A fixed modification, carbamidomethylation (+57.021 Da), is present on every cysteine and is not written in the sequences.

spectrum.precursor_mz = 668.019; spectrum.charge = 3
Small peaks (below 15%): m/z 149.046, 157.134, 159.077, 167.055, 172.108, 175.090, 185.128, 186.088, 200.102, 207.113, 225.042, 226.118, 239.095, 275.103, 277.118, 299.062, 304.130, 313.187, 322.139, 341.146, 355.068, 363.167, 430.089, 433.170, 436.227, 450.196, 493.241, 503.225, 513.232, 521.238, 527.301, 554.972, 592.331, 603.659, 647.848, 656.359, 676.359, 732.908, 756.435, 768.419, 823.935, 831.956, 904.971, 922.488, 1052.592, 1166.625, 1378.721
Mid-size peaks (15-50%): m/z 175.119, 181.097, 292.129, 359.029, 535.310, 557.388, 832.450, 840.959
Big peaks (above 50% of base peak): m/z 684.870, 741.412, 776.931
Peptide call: SAYQAIGQNPQATDLIRR
Estimated probability: 0.99
Could also be: nothing close
Modifications: none
Chemical formula: C85H140N28O28
Calculated monoisotopic mass: 2001.0392 Da
Matched intensity: 86%
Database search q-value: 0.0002
Source protein: Soluble lytic murein transglycosylase SdpA (sdpA, A0A0H3C7P1)
Precursor neutral mass: 2001.035 Da
Order taken from the database: S1-A2, P10-D14, L15-R17
Fragment annotation:
- y1, 175.119
- y4, 557.388
- y9++, 535.310
- y10++, 592.331
- y11++, 656.359
- y12++, 684.870
- y13++, 741.412
- y14++, 776.931
- y15++, 840.959
- y16++, 922.488
- b2, 159.077
- b3, 322.139
- b4, 450.196
- b5, 521.238
- y6-NH3, 756.435
- y9-NH3, 1052.592
- y10-NH3, 1166.625
- y11-NH3++, 647.848
- y12-NH3++, 676.359
- y13-NH3++, 732.908
- y14-NH3++, 768.419
- y15-H2O++, 831.956
- y15-NH3++, 832.450
- b3-H2O, 304.130
- b4-NH3, 433.170
- b5-H2O, 503.225
- a5, 493.241
- int AI-CO, 157.134
- int QA-CO, 172.108
- int AI, 185.128
- int GQ, 186.088
- int QA, 200.102
- int PQ, 226.118
- int YQ, 292.129
- int QAI, 313.187
- int AYQ, 363.167
- int PQATD, 513.232

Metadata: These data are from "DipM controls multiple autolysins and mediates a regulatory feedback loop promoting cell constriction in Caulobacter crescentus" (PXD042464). Source species: Caulobacter vibrioides. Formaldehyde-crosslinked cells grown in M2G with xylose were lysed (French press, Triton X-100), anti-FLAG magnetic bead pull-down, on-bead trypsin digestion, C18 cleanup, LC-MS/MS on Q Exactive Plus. Experimental condition: strain: NA1000 derivative; material: cells; extract: anti-FLAG co-immunoprecipitation after formaldehyde crosslinking. Peptides were produced with trypsin as the protease. Instrument and fragmentation method: Q Exactive Plus, HCD.